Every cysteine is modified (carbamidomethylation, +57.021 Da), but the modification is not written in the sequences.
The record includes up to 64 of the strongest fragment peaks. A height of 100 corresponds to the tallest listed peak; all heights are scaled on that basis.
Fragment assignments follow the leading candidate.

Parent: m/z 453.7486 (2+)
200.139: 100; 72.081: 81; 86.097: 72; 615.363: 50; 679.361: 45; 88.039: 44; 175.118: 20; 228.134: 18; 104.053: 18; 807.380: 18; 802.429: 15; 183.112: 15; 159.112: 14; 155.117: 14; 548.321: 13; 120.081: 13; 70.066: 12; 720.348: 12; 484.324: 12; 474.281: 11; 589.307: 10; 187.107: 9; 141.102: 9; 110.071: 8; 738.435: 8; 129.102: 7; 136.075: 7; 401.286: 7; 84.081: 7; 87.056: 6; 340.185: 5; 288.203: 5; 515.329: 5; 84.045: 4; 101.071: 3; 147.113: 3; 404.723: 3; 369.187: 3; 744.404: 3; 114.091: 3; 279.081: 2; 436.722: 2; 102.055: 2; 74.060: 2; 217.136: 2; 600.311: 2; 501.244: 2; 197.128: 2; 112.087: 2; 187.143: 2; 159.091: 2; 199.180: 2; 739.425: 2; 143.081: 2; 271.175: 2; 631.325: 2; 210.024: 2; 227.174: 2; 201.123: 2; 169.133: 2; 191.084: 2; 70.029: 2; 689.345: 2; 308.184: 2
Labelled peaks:
ion	m/z
y1 +R	175.118
y2 +L	288.203
y3 +L	401.286
y4 +M(+15.99)	548.321
y5 +M	679.361
y5^2	340.185
b2 +NI	228.134
y2-NH3	271.175
y4-CH4SO	484.324
y5-CH4SO	615.363
y5-CH4SO^2	308.184
a1	87.056
a2	200.139
int LL-CO	199.180
int LL	227.174
int MM(+15.99)	279.081
imm. L/I	86.097
imm. M	104.053
imm. R-NH3	112.087
Candidate: NIMM(+15.99)LLR, firm, 98%
Modified residues: oxidation on M4; Calculated mass: 905.4827 Da; Error: -0.0 ppm; Protein: Lymphocyte-specific helicase (Hells, Q60848); Protein positions: 545-551; Taxon: Mus musculus

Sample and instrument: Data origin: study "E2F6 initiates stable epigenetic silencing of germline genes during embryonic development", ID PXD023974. The sample was sourced from Mus musculus. Experimental condition: strain: E14TG2a embryonic stem cells; material: nuclear extract; genotype: control (no tagged E2F6); treatment: anti-HA immunoprecipitation. What were the spectra measured on? Q Exactive Plus.